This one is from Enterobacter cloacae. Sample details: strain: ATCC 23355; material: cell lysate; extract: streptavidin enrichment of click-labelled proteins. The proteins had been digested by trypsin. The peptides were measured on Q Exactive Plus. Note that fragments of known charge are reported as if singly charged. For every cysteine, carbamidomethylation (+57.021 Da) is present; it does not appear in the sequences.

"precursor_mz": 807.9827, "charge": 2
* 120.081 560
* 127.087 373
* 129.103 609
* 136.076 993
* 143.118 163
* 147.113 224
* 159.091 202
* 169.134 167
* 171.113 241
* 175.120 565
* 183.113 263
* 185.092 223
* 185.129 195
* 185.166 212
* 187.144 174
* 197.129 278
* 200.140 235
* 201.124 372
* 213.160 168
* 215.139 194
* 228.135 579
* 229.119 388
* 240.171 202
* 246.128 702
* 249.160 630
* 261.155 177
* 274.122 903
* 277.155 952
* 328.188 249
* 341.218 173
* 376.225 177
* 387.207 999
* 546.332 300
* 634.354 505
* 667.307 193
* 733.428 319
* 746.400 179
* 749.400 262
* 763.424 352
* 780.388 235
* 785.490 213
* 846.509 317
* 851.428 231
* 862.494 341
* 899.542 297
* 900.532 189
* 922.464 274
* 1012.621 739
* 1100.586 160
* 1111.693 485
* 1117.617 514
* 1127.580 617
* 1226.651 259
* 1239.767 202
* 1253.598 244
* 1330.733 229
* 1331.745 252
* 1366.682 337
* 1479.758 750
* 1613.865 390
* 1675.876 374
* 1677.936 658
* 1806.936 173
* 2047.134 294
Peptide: YLVQVLNAQIAALAK
How sure: 99%
Elemental formula: C75H127N19O20
Theoretical neutral mass: 1613.9505 Da
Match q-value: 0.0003
Neutral mass: 1613.951 Da
Residues whose order the peaks leave open: Y1-L2, A8-A14
Marked peaks:
- 129.10: y1-H2O
- 136.08: immonium Y
- 147.11: y1
- 200.14: y2-H2O
- 201.12: y2-NH3
- 249.16: a2
- 277.16: b2
- 341.22: int. LVQ
- 376.23: b3
- 785.49: y8
- 899.54: y9
- 1012.62: y10
- 1111.69: y11
- 1239.77: y12